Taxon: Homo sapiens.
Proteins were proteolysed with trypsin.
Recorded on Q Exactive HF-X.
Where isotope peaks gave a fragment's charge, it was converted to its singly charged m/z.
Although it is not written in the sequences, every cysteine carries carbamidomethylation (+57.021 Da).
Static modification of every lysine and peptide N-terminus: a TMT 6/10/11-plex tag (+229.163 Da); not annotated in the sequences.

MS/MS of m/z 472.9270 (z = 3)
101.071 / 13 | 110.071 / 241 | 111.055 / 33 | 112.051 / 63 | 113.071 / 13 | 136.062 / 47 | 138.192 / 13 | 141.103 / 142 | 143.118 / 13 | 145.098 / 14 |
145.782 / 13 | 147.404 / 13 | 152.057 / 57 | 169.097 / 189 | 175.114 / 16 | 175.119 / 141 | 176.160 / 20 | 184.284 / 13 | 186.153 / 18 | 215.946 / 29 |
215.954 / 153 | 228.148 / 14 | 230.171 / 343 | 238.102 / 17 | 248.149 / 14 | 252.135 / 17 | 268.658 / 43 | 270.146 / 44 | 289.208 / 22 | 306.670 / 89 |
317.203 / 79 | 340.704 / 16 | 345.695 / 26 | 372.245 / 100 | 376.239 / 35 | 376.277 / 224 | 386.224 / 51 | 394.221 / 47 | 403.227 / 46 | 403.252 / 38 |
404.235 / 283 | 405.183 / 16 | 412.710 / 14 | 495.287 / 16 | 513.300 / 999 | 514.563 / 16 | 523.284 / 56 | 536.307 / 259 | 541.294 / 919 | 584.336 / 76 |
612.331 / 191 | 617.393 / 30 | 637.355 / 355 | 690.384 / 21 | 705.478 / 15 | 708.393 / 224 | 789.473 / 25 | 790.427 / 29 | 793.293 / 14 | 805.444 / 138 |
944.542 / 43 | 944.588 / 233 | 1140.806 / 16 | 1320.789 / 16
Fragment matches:
- 110.07: imm(H)
- 141.10: int(AP-CO)
- 169.10: int(AP)
- 230.17: tag ion
- 252.14: int(PAT-H2O)
- 268.66: y2²⁺
- 270.15: int(PAT)
- 289.21: a1
- 306.67: b4²⁺
- 317.20: b1
- 345.70: y4-H2O²⁺
- 376.24: a2
- 376.28: y1
- 386.22: b2-H2O
- 394.22: y5-H2O²⁺
- 403.23: y5²⁺
- 404.24: b2
- 513.30: a3
- 523.28: b3-H2O
- 536.31: y2
- 541.29: b3
- 584.34: a4
- 612.33: b4
- 637.36: y3
- 690.38: y4-H2O
- 708.39: y4
- 805.44: y5
Peptide: SSHAPATCK
Est. probability: 0.99
Close rivals: none close
PTMs: only the fixed ones
Formula: C54[13C]8H103N15[15N]2O18S
Monoisotopic mass: 1415.7597 Da
Precursor error: -0.4 ppm
Explained intensity: 79%
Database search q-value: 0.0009
Observed mass: 1415.759 Da